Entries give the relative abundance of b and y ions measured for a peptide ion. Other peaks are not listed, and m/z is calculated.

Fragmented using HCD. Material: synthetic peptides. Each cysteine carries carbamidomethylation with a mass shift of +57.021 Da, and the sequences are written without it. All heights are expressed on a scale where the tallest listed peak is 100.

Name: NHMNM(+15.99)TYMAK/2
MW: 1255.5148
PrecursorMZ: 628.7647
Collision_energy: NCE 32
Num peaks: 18
147.113 35 y1
218.150 45 y2
252.109 100 b2
349.190 21 y3
373.141 4 b6²⁺
383.150 23 b3
497.193 7 b4
512.254 11 y4
571.743 29 y9²⁺
613.301 8 y5
644.228 9 b5
745.276 16 b6
760.337 5 y6
874.380 22 y7
908.339 20 b7
1005.420 40 y8
1039.379 10 b8
1110.417 4 b9

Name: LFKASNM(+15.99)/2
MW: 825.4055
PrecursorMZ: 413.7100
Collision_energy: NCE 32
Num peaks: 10
166.053 100 y1
261.160 12 b2
280.096 21 y2
367.128 19 y3
438.165 16 y4
460.292 14 b4
547.324 7 b5
566.260 77 y5
661.367 5 b6
713.329 58 y6

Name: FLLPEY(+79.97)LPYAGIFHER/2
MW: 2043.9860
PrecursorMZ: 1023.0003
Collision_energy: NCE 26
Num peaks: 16
175.119 3 y1
261.160 14 b2
304.162 1 y2
374.244 2 b3
588.289 3 y4
723.334 2 y11²⁺
758.394 4 y6
829.432 4 y7
836.382 100 y13²⁺
843.369 5 b6
892.924 23 y14²⁺
956.453 4 b7
1089.548 23 y9
1202.632 5 y10
1445.661 2 y11
1671.757 7 y13

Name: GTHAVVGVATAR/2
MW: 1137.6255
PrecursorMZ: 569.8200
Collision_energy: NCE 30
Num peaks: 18
175.119 8 y1
296.135 49 b3
347.204 4 y3
367.172 62 b4
418.241 9 y4
466.241 41 b5
490.785 80 y10²⁺
517.309 7 y5
541.309 4 y11²⁺
565.309 15 b6
574.331 73 y6
622.331 5 b7
673.399 100 y7
721.399 3 b8
772.468 95 y8
792.436 2 b9
843.505 92 y9
980.564 3 y10

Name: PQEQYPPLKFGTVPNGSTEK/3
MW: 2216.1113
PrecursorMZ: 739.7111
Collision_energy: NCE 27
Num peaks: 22
147.113 5 y1
226.119 45 b2
355.161 25 b3
366.680 10 y7²⁺
483.220 20 b4
614.822 10 b10²⁺
632.830 15 y12²⁺
646.283 55 b5
732.352 100 y7
737.899 10 y14²⁺
786.425 95 y15²⁺
831.421 10 y8
867.957 20 y16²⁺
931.986 10 y17²⁺
932.468 25 y9
953.473 35 b8
989.490 35 y10
996.507 55 y18²⁺
1060.537 15 y19²⁺
1081.568 5 b9
1136.558 40 y11
1264.653 5 y12

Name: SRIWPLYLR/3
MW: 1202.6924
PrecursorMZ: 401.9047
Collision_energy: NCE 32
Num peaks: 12
175.119 54 y1
244.140 42 b2
272.156 15 b4²⁺
288.203 24 y2
320.682 5 b5²⁺
331.205 5 y5²⁺
357.224 29 b3
451.266 100 y3
543.304 99 b4
564.350 49 y4
661.403 36 y5
753.441 3 b6